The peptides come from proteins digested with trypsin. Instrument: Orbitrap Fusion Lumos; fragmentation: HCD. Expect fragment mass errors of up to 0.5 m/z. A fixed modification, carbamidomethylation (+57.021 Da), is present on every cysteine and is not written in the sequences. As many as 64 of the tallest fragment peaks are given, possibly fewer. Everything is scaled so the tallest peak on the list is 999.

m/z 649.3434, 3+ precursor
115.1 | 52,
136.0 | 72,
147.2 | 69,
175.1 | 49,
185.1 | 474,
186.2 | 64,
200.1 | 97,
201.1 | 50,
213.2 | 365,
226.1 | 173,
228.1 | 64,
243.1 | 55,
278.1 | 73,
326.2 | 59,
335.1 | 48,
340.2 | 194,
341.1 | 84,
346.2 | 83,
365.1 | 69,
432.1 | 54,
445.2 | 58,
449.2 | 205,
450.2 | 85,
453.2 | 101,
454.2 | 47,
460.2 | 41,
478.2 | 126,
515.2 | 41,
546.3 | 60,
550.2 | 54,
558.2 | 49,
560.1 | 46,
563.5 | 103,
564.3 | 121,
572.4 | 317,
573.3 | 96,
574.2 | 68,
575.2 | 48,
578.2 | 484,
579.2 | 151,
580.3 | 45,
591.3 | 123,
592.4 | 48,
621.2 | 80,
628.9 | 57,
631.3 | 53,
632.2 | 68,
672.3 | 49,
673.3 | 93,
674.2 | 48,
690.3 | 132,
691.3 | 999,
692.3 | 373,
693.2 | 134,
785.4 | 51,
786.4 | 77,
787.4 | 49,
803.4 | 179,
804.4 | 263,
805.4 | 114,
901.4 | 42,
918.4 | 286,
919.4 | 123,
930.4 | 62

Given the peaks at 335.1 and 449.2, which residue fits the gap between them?
A gap of 114.1 fits asparagine (N), residue mass 114.0.

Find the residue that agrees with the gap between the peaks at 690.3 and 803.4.
A residue mass of 113.1, that of leucine or isoleucine (L/I), matches the observed gap of 113.1.

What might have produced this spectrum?
LVLSYNLPQNILENCR - firm, 99%

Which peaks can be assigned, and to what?
- 136.0: immonium Y
- 175.1: y1
- 185.1: a2
- 213.2: b2
- 326.2: b3
- 335.1: y2
- 449.2: y3
- 450.2: y3 13C
- 558.2: b5-H2O
- 560.1: y4-H2O
- 572.4: y9²⁺
- 578.2: y4
- 579.2: y4 13C
- 672.3: b6-H2O
- 673.3: y5-H2O or b6-NH3
- 690.3: b6
- 691.3: y5
- 692.3: y5 13C
- 785.4: b7-H2O
- 803.4: b7
- 804.4: y6
- 805.4: y6 13C
- 901.4: y7-NH3
- 918.4: y7
- 919.4: y7 13C

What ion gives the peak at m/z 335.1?
At m/z 335.1: y2, corresponding to the last 2 residues (CR), charge 1+.

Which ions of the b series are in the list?
b2, b3, b6 and b7.

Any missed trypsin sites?
Missed cleavages: none.